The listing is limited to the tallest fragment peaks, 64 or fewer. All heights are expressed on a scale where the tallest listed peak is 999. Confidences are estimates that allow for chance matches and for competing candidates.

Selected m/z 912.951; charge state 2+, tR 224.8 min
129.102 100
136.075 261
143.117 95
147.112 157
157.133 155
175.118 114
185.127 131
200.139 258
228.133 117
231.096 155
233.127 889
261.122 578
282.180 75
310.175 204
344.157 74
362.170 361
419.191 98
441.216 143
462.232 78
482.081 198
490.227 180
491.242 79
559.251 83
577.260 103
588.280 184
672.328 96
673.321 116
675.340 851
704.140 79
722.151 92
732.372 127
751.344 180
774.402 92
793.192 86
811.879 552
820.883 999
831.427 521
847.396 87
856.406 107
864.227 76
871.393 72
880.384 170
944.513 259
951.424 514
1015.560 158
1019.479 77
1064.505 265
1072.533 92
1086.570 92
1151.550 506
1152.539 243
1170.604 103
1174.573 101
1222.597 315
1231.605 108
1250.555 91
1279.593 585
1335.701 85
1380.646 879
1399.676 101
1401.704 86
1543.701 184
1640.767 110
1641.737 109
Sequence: LAPYTGASIAEYFMYK (very strong, 99%)
PTMs: none
Formula: C87H125N17O24S
Explained intensity: 62%
Cleavages seen: 14 of 15
Observed mass: 1823.887 Da
Termini: one end was not made by the enzyme
Residues whose order the peaks leave open: G6-A7
Matched peaks: 147.112 (y1 +K) | 310.175 (y2 +Y) | 441.216 (y3 +M) | 588.280 (y4 +F) | 751.344 (y5 +Y) | 880.384 (y6 +E) | 951.424 (y7 +A) | 1064.505 (y8 +I) | 1151.550 (y9 +S) | 1279.593 (y11 +GA) | 1380.646 (y12 +T) | 1543.701 (y13 +Y) | 1640.767 (y14 +P) | 820.883 (y14 2+) | 856.406 (y15 2+ +A) | 185.127 (b2 +LA) | 282.180 (b3 +P) | 129.102 (y1-H2O) | 811.879 (y14-H2O 2+) | 847.396 (y15-H2O 2+) | 157.133 (a2) | 233.127 (internal-PY-CO) | 261.122 (internal-PY) | 344.157 (internal-PYT-H2O) | 362.170 (internal-PYT) | 419.191 (internal-PYTG) | 490.227 (internal-PYTGA) | 577.260 (internal-PYTGAS) | 136.075 (imm(Y))

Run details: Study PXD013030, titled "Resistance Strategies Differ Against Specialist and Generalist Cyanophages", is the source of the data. The sample: organism: Synechococcus; treatment: cyanophage infection. Cleaved with trypsin. Measured on Q Exactive (HCD).